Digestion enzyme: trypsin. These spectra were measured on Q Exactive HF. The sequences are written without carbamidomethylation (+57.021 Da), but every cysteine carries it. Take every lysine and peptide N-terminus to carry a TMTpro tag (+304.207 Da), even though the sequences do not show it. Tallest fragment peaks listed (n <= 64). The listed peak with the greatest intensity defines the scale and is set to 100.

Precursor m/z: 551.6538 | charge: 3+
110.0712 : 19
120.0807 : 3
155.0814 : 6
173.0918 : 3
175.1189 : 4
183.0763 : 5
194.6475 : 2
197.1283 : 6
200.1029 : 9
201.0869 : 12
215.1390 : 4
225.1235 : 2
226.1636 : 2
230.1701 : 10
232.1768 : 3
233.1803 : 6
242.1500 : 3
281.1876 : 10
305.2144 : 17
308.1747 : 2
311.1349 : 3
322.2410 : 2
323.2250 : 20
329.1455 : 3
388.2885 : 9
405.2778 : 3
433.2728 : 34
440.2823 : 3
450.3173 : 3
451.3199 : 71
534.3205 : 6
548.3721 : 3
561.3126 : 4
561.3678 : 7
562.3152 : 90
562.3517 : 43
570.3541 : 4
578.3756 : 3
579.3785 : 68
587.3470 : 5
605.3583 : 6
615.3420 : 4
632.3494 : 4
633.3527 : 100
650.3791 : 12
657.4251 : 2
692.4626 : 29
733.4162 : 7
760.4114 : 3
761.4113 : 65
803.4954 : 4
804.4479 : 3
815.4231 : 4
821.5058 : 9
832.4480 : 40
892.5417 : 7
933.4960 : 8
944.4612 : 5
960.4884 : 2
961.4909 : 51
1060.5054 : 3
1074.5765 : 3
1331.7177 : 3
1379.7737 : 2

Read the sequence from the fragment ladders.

The precursor ion at m/z 551.6538 carries charge 3+, so its neutral mass is 1651.940 Da.

We read the y series from the C-terminus, starting from water plus a proton (19.018):
y1 451.3199: +432.3021 = K(+304.21)
y2 579.3785: +128.0586 = Q
y3 692.4626: +113.0841 = L/I
y4 821.5058: +129.0432 = E
y5 892.5417: +71.0359 = A
The last y ion falls 760.41 short of MH+, which corresponds to a gap that this step does not resolve

b ions: N-terminus first, starting mass one proton (1.007):
b1 433.2728: +432.2655 = Q with the terminal +304.21
b2 562.3152: +129.0424 = E
b3 633.3527: +71.0375 = A
b4 761.4113: +128.0586 = Q
b5 832.4480: +71.0367 = A
b6 961.4909: +129.0429 = E
b7 1074.5765: +113.0856 = L/I
Last b ion to MH+ minus water: 560.36 = possibly K(+304.21) + Q

Peptide matched to the spectrum: QEAQAEIQK, computed mass 1651.939 Da. Telling L from I takes more than these masses.

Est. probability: 99%
Peak labels: 633.3527 is b3+ | 562.3152 is b2+ | 451.3199 is y1+ | 579.3785 is y2+ | 761.4113 is b4+ | 961.4909 is b6+ | 562.3517 is y2-NH3+ | 832.4480 is b5+ | 433.2728 is b1+ | 692.4626 is y3+ | 305.2144 is whole tag | 201.0869 is internal-EA | 200.1029 is internal-AQ | 821.5058 is y4+ | 933.4960 is a6+ | 561.3678 is y2-H2O+ | 733.4162 is a4+ | 892.5417 is y5+ | 605.3583 is a3+ | 534.3205 is a2+ | 944.4612 is b6-NH3+ | 183.0763 is internal-EA-H2O | 815.4231 is b5-NH3+ | 803.4954 is y4-H2O+ | 615.3420 is b3-H2O+ | 405.2778 is a1+ | 329.1455 is internal-EAQ | 173.0918 is internal-EA-CO | 311.1349 is internal-EAQ-H2O | 1074.5765 is b7+ | 804.4479 is a5+ | 242.1500 is internal-IQ | 226.1636 is y1++